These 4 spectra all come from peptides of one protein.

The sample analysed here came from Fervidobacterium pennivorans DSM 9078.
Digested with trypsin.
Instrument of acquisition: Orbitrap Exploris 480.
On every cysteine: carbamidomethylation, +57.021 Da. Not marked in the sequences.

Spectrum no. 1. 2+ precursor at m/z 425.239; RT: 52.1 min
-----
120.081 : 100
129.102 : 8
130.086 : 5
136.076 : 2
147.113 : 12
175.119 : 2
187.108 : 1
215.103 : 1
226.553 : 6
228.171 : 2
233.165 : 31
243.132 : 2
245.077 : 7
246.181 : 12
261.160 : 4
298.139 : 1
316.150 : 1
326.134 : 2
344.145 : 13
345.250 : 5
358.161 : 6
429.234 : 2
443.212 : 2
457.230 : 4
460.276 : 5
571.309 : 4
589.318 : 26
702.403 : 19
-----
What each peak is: 147.113: y1 | 246.181: y2 | 345.250: y3 | 460.276: y4 | 589.318: y5 | 702.403: y6 | 261.160: b2 | 129.102: y1-H2O | 130.086: y1-NH3 | 228.171: y2-H2O | 571.309: y5-H2O | 233.165: a2 | 187.108: internal DV-CO | 215.103: internal DV | 243.132: internal LE | 245.077: internal ED | 326.134: internal EDV-H2O | 344.145: internal EDV | 358.161: internal LED | 443.212: internal EDVV | 457.230: internal LEDV | 120.081: imm F
Sequence: FLEDVVK
Match confidence: 99%

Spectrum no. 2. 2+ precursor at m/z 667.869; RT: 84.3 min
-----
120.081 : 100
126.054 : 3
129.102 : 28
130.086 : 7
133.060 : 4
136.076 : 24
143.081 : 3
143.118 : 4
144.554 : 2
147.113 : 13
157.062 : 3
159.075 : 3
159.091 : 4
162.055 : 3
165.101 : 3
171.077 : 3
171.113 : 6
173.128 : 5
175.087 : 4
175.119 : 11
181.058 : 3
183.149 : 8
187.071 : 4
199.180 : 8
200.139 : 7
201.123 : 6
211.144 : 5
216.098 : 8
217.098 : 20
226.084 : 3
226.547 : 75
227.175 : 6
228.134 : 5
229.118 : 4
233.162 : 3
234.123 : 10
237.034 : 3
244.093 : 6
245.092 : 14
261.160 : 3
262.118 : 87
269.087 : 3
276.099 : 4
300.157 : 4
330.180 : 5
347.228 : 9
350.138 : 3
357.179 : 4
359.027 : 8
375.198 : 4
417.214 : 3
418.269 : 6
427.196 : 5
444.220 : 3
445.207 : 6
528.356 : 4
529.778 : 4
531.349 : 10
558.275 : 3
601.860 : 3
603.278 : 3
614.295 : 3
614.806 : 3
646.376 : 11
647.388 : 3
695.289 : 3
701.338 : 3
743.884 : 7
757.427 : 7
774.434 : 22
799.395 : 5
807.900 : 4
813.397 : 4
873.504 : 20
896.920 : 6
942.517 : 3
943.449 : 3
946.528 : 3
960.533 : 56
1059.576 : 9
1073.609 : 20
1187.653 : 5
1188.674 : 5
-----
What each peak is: 147.113: y1 | 347.228: y3 | 418.269: y4 | 531.349: y5 | 646.376: y6 | 774.434: y7 | 873.504: y8 | 960.533: y9 | 1073.609: y10 | 1187.653: y11 | 262.118: b2 | 375.198: b3 | 129.102: y1-H2O | 130.086: y1-NH3 | 942.517: y9-H2O | 245.092: b2-NH3 | 444.220: b4-H2O | 445.207: b4-NH3 | 234.123: a2 | 159.075: internal AS | 173.128: internal IS-CO | 200.139: internal NI-CO | 201.123: internal IS | 216.098: internal QD-CO | 228.134: internal NI | 229.118: internal DL | 244.093: internal QD | 300.157: internal DLA | 357.179: internal QDL | 120.081: imm F
Sequence: FNISVQDLASLK
Match confidence: 99%

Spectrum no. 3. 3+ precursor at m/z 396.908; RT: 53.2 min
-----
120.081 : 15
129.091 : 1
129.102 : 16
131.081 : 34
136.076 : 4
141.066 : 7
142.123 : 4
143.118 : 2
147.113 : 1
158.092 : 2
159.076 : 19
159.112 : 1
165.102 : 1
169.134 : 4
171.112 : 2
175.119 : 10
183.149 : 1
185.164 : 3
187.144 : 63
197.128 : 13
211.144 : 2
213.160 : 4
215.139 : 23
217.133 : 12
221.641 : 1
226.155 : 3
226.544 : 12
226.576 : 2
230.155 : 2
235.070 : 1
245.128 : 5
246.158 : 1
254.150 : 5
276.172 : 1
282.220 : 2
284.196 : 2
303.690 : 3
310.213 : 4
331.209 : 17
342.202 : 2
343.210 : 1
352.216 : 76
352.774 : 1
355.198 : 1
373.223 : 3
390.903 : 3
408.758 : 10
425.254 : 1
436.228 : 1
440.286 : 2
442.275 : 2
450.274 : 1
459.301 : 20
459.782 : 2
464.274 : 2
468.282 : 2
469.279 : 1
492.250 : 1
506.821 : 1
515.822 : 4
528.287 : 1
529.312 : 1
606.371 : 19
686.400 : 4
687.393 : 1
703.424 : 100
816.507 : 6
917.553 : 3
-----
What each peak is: 175.119: y1 | 331.209: y3 | 459.301: y4 | 230.155: y4++ | 606.371: y5 | 303.690: y5++ | 703.424: y6 | 352.216: y6++ | 816.507: y7 | 408.758: y7++ | 917.553: y8 | 515.822: y9++ | 159.076: b2 | 158.092: y1-NH3 | 442.275: y4-NH3 | 221.641: y4-NH3++ | 686.400: y6-NH3 | 450.274: y8-H2O++ | 506.821: y9-H2O++ | 141.066: b2-H2O | 254.150: b3-H2O | 355.198: b4-H2O | 468.282: b5-H2O | 131.081: a2 | 390.903: precursor-H2O+++ | 183.149: internal IP-CO | 187.144: internal TL-CO | 197.128: internal TL-H2O | 211.144: internal IP | 215.139: internal TL | 217.133: internal PF-CO | 245.128: internal PF | 276.172: internal FK | 373.223: internal PFK | 529.312: internal PFKGV | 120.081: imm F
Sequence: GTLTIPFKGVR
Match confidence: 99%

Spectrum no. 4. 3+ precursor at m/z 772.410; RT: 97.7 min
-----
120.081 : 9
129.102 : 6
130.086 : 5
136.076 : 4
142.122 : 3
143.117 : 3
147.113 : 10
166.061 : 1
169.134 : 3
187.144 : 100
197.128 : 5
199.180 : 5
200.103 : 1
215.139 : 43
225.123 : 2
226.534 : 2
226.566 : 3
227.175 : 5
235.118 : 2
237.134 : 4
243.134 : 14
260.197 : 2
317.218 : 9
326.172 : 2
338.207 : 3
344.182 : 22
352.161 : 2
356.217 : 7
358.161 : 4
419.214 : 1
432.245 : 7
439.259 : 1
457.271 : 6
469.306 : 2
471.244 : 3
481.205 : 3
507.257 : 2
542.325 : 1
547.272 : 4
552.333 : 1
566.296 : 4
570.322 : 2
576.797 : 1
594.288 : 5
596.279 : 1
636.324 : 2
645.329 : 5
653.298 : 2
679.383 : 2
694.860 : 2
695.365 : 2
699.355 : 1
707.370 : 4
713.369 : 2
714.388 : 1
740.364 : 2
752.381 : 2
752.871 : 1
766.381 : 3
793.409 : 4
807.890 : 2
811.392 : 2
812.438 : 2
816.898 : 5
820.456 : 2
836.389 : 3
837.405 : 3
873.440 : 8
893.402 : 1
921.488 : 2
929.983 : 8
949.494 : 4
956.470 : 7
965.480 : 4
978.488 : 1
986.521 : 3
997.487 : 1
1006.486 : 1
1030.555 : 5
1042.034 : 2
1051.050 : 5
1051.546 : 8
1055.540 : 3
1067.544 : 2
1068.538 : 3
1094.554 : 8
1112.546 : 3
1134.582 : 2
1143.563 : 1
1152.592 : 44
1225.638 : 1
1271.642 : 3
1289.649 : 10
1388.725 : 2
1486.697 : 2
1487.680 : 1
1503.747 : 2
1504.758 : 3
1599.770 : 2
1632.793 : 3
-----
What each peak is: 147.113: y1 | 260.197: y2 | 317.218: y3 | 432.245: y4 | 547.272: y5 | 793.409: y7 | 956.470: y8 | 1055.540: y9 | 1152.592: y10 | 576.797: y10++ | 1289.649: y11 | 645.329: y11++ | 1388.725: y12 | 694.860: y12++ | 1503.747: y13 | 752.381: y13++ | 1632.793: y14 | 816.898: y14++ | 873.440: y15++ | 929.983: y16++ | 986.521: y17++ | 1051.050: y18++ | 215.139: b2 | 344.182: b3 | 129.102: y1-H2O | 130.086: y1-NH3 | 1134.582: y10-H2O | 1271.642: y11-H2O | 636.324: y11-H2O++ | 807.890: y14-H2O++ | 1042.034: y18-H2O++ | 197.128: b2-H2O | 326.172: b3-H2O | 439.259: b4-H2O | 552.333: b5-H2O | 187.144: a2 | 199.180: internal IL-CO | 225.123: internal IE-H2O | 227.175: internal IL | 235.118: internal HP | 237.134: internal VH | 243.134: internal IE | 338.207: internal IEI-H2O | 352.161: internal DVH | 356.217: internal IEI | 358.161: internal LED | 471.244: internal LLED | 481.205: internal EDVH | 507.257: internal PVYF | 120.081: imm F | 136.076: imm Y | 695.365: y12++ 13C | 1051.546: y18++ 13C | 1504.758: y13 13C
Sequence: TIEILLEDVHPVYFVDDGIK
Match confidence: 99%

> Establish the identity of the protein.
Carbohydrate ABC transporter membrane protein 2, CUT1 family (Ferpe_0195, H9UA03).

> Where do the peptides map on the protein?
GTLTIPFKGVR (99-109), FLEDVVK (201-207), FNISVQDLASLK (348-359), TIEILLEDVHPVYFVDDGIK (465-484).

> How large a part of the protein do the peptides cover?
50 of 719 residues covered (7%).